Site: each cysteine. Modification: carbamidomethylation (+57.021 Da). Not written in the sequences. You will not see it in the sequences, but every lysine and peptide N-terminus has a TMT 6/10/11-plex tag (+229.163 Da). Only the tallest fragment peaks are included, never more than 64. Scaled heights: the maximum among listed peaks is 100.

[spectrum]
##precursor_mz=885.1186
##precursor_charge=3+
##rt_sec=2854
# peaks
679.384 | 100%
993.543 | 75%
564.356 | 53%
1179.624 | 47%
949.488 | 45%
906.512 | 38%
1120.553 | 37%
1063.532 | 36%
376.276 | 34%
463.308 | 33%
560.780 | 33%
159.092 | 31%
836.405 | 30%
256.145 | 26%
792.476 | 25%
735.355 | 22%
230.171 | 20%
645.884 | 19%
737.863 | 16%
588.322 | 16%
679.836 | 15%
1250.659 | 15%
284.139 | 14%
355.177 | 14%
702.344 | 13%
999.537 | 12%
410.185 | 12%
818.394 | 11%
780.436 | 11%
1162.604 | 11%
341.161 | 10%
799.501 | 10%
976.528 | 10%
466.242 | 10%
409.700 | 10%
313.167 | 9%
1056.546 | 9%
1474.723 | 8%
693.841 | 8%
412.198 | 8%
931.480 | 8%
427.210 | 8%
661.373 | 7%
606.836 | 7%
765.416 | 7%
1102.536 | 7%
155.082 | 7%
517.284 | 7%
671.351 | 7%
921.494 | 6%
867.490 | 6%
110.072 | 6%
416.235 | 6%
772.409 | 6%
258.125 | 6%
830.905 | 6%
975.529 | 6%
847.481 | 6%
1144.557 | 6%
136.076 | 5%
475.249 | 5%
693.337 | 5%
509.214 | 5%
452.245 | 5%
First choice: GETAM(ox)TINGPWAWSNIDTSK (high)
Modifications: oxidation on M5 | Elemental formula: C111[13C]8H183N27[15N]2O37S | Share of listed intensity explained: 76% | Cleavages seen: 17 of 19 | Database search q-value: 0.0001 | From protein: Maltose/maltodextrin-binding periplasmic protein (malE, P0AEX9) | Protein positions: 246-265 | Species: Escherichia coli | Neutral mass: 2652.334 Da
Peaks accounted for:
m/z 155.082: int(GP)
m/z 159.092: imm. W
m/z 230.171: intact tag
m/z 256.145: int(PW-28)
m/z 258.125: int(WA)
m/z 284.139: int(PW)
m/z 341.161: int(GPW)
m/z 355.177: int(PWA)
m/z 376.276: y1
m/z 412.198: int(GPWA)
m/z 416.235: b2
m/z 463.308: y2
m/z 517.284: b3
m/z 564.356: y3
m/z 588.322: b4
m/z 661.373: y4-18
m/z 679.384: y4
m/z 735.355: b5
m/z 772.409: b6-64
m/z 792.476: y5
m/z 818.394: b6-18
m/z 836.405: b6
m/z 906.512: y6
m/z 921.494: a7
m/z 931.480: b7-18
m/z 949.488: b7
m/z 975.529: y7-18
m/z 993.543: y7
m/z 999.537: b8-64
m/z 1063.532: b8
m/z 1102.536: b9-18
m/z 1120.553: b9
m/z 1162.604: y8-17
m/z 1179.624: y8
m/z 1250.659: y9
m/z 1474.723: b12

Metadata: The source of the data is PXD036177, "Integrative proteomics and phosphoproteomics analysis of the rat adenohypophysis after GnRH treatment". Species: Rattus norvegicus. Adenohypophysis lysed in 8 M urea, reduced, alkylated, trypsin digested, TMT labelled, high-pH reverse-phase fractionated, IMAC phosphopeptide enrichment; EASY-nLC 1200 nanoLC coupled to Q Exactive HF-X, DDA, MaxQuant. Sample details: material: adenohypophysis; multiplexed conditions: negative control and GnRH (gonadorelin) treated. Protease used: trypsin. Acquired with HCD fragmentation.